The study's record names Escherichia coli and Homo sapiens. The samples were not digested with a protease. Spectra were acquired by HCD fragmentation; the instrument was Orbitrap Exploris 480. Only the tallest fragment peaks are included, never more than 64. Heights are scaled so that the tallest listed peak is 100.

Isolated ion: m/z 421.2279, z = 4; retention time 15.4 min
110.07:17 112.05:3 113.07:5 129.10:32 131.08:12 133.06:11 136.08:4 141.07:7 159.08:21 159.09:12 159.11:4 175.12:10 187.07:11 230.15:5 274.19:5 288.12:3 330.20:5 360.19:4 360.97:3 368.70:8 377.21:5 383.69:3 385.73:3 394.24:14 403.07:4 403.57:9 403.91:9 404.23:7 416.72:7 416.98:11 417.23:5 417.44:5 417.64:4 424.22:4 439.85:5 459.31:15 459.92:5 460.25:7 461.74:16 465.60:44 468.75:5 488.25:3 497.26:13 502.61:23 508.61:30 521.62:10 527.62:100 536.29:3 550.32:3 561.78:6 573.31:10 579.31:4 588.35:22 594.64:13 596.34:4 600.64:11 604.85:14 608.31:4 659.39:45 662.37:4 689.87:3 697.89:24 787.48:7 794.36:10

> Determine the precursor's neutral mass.
Evaluating 4 × (m/z − 1.00728) gives 1680.882 Da.

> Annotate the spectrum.
175.12 is y1, 274.19 is y2, 459.31 is y4, 230.15 is y4++, 588.35 is y5, 659.39 is y6, 330.20 is y6++, 787.48 is y7, 394.24 is y7++, 604.85 is y11++, 403.57 is y11+++, 697.89 is y12++, 465.60 is y12+++, 508.61 is y13+++, 527.62 is y14+++, 159.08 is b2, 288.12 is b3, 385.73 is y7-NH3++, 596.34 is y11-NH3++, 141.07 is b2-H2O, 131.08 is a2, 416.72 is precursor-H2O++++, 187.07 is int(GE), 110.07 is immonium H, 159.09 is immonium W, 403.91 is y11+++ M+1, 416.98 is precursor-H2O++++ M+1, 417.23 is precursor-H2O++++ M+2

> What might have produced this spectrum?
1. TGEWGRAHKAEGKVR (secure, 99%)